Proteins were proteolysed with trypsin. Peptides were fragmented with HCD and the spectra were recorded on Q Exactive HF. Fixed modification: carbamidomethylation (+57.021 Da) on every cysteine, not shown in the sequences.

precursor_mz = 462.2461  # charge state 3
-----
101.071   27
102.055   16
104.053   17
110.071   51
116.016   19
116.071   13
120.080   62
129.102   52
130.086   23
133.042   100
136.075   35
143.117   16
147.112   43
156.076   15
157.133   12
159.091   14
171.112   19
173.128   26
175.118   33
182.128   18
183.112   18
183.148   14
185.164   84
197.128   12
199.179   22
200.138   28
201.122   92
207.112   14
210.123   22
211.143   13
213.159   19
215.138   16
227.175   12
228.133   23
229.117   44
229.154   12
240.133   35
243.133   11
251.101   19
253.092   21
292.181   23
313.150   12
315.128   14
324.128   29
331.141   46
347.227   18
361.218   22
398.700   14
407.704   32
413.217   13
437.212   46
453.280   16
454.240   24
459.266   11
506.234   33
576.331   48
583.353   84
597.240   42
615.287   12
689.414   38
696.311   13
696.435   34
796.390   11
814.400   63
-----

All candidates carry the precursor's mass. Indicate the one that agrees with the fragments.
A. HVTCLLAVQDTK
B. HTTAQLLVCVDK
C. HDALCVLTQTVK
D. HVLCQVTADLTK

Option C. Matched fragment ions of the b and y series: 1 for A, 1 for B, 9 for C and 1 for D.

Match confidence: secure
Assigned peaks:
147.112: y1
347.227: y3
576.331: y5
689.414: y6
253.092: b2
324.128: b3
437.212: b4
597.240: b5
696.311: b6
129.102: y1-H2O
130.086: y1-NH3
229.154: y2-NH3
101.071: Q immonium
110.071: H immonium
133.042: C(cam) immonium